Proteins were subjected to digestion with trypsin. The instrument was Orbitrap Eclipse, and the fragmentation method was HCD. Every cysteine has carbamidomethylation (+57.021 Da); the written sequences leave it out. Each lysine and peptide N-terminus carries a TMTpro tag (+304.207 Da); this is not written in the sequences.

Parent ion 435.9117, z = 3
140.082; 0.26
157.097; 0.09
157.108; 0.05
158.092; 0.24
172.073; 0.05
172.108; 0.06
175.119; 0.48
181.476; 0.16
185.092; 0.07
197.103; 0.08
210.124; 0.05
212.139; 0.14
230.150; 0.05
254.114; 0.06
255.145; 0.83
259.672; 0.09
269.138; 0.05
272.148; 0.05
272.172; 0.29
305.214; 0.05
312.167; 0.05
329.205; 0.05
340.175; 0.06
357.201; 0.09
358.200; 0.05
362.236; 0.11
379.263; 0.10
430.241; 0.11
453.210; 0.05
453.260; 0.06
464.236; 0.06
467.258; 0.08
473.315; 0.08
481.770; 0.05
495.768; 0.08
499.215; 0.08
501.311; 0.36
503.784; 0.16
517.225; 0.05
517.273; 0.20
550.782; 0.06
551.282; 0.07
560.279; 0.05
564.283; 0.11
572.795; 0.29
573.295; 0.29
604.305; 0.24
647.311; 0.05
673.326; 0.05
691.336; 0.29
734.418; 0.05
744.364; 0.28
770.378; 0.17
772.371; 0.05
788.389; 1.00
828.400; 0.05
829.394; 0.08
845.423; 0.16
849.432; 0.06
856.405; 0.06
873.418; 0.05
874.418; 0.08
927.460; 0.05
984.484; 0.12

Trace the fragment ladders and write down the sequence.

Since the precursor at m/z 435.9117 has charge 3+, its neutral mass is 1304.713 Da.

Reading from the C-terminal end, the y series starts at water plus a proton (19.018):
y1 175.119: +156.101 = R
y2 272.172: +97.053 = P
y4 430.241: +158.069 = tentatively A + S, or G + T, order unknown
y5 517.273: +87.032 = S
y6 604.305: +87.032 = S
y7 691.336: +87.031 = S
y8 788.389: +97.053 = P
From the final y ion to the whole peptide (MH+): 517.33 = tentatively G + R, or N + V, after taking off the terminal +304.21, order unknown

These singly charged ions give only part of the sequence: [gap 517.33]PSSS[gap 158.069]PR.

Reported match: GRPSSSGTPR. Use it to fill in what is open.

[TMTpro]-GR accounts for the 517.33 gap (calc. 517.330).
GT accounts for the 158.069 gap (calc. 158.069).
Its calculated mass is 1304.712 Da, and the precursor gives 1304.713.

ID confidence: near certain
Peaks accounted for:
* 788.39 = y8
* 255.15 = y2-NH3
* 175.12 = y1
* 501.31 = b2-NH3
* 691.34 = y7
* 272.17 = y2
* 604.31 = y6
* 158.09 = y1-NH3
* 517.27 = y5
* 770.38 = y8-H2O
* 430.24 = y4
* 362.24 = b1
* 157.10 = int. PS-CO
* 259.67 = b2(2+)
* 467.26 = b7(2+)
* 185.09 = int. PS
* 464.24 = y9-NH3(2+)
* 305.21 = intact tag
* 927.46 = y9-NH3
* 673.33 = y7-H2O
* 157.11 = y1-H2O
* 517.23 = int. PSSSGT